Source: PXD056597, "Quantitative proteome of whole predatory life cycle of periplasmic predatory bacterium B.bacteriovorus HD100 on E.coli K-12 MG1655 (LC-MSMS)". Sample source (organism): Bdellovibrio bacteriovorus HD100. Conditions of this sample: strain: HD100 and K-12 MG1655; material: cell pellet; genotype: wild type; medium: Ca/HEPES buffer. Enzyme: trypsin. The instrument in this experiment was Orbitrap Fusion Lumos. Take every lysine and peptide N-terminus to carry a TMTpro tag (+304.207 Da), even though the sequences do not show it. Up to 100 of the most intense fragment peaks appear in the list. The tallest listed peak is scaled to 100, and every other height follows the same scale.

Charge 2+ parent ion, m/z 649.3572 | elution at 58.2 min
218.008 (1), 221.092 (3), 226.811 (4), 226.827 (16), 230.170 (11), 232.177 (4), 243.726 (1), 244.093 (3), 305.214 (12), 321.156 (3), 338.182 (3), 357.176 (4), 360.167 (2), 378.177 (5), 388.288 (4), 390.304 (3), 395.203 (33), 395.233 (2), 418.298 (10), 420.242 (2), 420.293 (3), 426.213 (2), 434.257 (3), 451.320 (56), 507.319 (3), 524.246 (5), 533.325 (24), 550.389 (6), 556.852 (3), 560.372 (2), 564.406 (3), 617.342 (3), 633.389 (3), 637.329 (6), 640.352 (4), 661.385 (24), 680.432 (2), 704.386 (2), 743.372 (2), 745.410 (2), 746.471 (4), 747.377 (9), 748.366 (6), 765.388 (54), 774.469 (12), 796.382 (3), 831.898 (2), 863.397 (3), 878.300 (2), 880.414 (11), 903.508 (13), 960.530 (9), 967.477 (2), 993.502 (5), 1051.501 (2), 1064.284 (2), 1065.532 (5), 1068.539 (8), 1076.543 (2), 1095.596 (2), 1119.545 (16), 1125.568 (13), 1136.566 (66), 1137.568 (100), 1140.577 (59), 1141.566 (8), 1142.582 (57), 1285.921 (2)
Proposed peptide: LDQIEGYR
Chance of being right: 99%
Mods: only the fixed ones
Chemical formula: C51[13C]7H93N13[15N]2O18
Theoretical neutral mass: 1296.6999 Da
Precursor error: -0.0 ppm
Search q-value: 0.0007
From protein: PhoD-like phosphatase metallophosphatase domain-containing protein (Bd2384, Q6MKK4)
Protein positions: 114-121
Measured neutral mass: 1296.700 Da
Order not fixed by the main ion series: Y7-R8
Fragment assignments: [(338.182, "y2"), (395.203, "y3"), (524.246, "y4"), (637.329, "y5"), (765.388, "y6"), (880.414, "y7"), (418.298, "b1"), (533.325, "b2"), (661.385, "b3"), (774.469, "b4"), (903.508, "b5"), (960.530, "b6"), (321.156, "y2-NH3"), (378.177, "y3-NH3"), (747.377, "y6-H2O"), (748.366, "y6-NH3"), (390.304, "a1"), (633.389, "a3"), (746.471, "a4"), (640.352, "precursor-H2O++"), (357.176, "DQI internal"), (305.214, "intact tag")]